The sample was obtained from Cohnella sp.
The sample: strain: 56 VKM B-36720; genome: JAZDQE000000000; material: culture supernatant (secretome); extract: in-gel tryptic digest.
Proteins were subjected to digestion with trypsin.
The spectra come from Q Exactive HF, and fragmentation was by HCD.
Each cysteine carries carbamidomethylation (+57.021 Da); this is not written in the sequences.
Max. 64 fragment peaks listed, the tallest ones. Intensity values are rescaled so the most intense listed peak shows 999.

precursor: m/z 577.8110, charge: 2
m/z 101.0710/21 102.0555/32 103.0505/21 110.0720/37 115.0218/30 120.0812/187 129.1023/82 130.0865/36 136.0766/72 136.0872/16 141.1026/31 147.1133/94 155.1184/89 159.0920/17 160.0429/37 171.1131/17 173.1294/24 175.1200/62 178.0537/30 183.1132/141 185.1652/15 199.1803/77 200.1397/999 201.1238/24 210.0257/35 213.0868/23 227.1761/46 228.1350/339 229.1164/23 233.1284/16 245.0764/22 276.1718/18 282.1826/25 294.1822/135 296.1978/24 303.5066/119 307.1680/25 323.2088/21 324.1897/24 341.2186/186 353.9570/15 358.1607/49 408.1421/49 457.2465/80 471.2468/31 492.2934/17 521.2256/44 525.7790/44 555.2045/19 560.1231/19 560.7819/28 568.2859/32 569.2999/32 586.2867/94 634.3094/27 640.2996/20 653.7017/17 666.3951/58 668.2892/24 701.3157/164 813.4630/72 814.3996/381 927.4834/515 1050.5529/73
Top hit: NLLLDEYFK (high)
Elemental formula: C55H83N11O16
Calculated monoisotopic mass: 1153.6019 Da
Bond coverage: 7 of 8
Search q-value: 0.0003
Neutral mass: 1153.607 Da
Order taken from the database: N1-L2
Peak assignments:
mz,ion
147.1133,y_1
294.1822,y_2
457.2465,y_3
586.2867,y_4
701.3157,y_5
814.3996,y_6
927.4834,y_7
228.1350,b_2
341.2186,b_3
129.1023,y_1-H2O
130.0865,y_1-NH3
276.1718,y_2-H2O
323.2088,b_3-H2O
324.1897,b_3-NH3
200.1397,a_2
569.2999,precursor-NH3(2+)
199.1803,int(LL-CO)
227.1761,int(LL)
245.0764,int(DE)
358.1607,int(LDE)
408.1421,int(DEY)
471.2468,int(LLDE)
521.2256,int(LDEY)
102.0555,immonium E
120.0812,immonium F
136.0766,immonium Y